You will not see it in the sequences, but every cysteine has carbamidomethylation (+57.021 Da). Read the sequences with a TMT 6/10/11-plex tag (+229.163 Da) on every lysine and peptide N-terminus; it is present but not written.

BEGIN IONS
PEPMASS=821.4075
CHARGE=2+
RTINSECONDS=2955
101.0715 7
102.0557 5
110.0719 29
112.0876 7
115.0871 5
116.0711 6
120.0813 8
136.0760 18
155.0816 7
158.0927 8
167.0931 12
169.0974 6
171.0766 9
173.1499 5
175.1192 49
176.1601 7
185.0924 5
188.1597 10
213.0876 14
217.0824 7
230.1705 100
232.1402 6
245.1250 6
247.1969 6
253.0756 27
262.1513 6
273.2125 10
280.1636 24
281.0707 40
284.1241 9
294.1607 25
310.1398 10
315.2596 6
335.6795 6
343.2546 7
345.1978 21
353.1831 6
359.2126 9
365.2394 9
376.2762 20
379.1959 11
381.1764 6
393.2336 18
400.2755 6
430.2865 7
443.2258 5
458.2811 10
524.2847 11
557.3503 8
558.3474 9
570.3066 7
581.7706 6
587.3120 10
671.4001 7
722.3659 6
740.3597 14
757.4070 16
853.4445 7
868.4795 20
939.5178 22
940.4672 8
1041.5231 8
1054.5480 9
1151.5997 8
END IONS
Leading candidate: DIVNM(ox)LM(ox)HHDR 95%
Calculated mass: 1640.7966 Da | Error: +2.3 ppm | Matched intensity: 30% | Backbone bonds with an ion: 5 of 10 | Neutral mass: 1640.800 Da | Order taken from the database: M5-D10
Fragment matches: 175.12: y1, 345.20: b1, 458.28: b2, 557.35: b3, 671.40: b4, 158.09: y1-NH3, 430.29: a2, 110.07: imm H, 112.09: imm R-NH3, 230.17: whole tag

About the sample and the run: The biological source of the sample is Mus musculus. The sample: material: skeletal muscle. The peptides result from digestion with trypsin. Source instrument: Q Exactive HF.